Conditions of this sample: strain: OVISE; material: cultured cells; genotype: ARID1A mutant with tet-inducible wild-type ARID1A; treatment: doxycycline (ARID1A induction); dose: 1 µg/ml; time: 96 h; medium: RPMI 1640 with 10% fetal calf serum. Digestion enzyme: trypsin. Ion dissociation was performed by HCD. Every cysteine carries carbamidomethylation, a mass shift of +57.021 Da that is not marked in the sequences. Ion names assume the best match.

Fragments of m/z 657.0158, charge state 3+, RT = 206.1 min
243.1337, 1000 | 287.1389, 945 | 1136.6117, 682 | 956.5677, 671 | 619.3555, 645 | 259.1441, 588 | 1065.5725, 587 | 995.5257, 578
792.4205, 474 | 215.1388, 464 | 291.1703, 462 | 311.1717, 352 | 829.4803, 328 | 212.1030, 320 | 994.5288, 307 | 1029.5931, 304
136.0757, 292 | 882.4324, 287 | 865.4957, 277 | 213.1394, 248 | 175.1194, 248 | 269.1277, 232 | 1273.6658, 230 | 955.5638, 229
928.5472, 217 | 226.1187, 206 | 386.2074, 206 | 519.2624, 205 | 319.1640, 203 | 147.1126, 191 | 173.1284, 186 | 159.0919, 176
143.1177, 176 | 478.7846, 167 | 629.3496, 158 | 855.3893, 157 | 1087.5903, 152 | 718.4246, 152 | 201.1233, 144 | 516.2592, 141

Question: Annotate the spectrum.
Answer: 175.1194 is y1, 212.1030 is internal PN, 259.1441 is a2, 269.1277 is b2-18, 287.1389 is b2, 311.1717 is internal VPN, 386.2074 is b3, 619.3555 is y5, 718.4246 is y6, 792.4205 is y14^2, 865.4957 is y7, 994.5288 is y8, 1065.5725 is y9, 1136.6117 is y10, 1273.6658 is y11

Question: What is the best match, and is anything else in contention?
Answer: (+42.01)-PFVPNVHAAEFVPSFLR
Posterior probability: 0.99
Next best: nothing close

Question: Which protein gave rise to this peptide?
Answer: Eukaryotic peptide chain release factor GTP-binding subunit ERF3B (GSPT2, Q8IYD1), residues 58 to 74.

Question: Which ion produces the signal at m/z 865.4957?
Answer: The m/z 865.4957 peak is y7, meaning the last 7 residues (FVPSFLR), charge 1+.

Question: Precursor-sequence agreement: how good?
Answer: The m/z calculates to 657.0159, so the error is -0.1 ppm.

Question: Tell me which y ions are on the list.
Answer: y1, y5, y6, y7, y8, y9, y10, y11 and y14.